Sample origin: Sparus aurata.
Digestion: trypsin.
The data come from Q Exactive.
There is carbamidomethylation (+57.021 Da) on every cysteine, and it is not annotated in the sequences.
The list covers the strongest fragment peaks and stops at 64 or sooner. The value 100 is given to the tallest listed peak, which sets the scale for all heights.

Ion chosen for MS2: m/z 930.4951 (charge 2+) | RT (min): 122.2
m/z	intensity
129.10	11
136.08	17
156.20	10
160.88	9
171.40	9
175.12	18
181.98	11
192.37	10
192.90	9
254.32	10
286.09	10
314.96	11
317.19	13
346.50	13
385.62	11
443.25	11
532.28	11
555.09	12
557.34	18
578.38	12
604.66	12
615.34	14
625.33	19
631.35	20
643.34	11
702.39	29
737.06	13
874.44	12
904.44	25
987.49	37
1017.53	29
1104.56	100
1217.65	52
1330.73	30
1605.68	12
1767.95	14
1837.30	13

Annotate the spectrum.
175.12,y1 +R
317.19,y3 +AA
532.28,y5 +SQ
631.35,y6 +V
702.39,y7 +A
904.44,y9 +SD
1017.53,y10 +L
1104.56,y11 +S
1217.65,y12 +L
1330.73,y13 +L
643.34,b8
625.33,b8-18
615.34,a8

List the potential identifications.
  TGLGGGSLLSLSDAVSQAAR | 99%

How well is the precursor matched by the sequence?
+0.4 ppm, based on a calculated m/z of 930.4947.

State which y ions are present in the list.
y1, y3, y5, y6, y7, y9, y10, y11, y12 and y13.

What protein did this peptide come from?
BCL2-associated athanogene 6 (BAG6, A0A671W2E7), residues 1146 to 1165.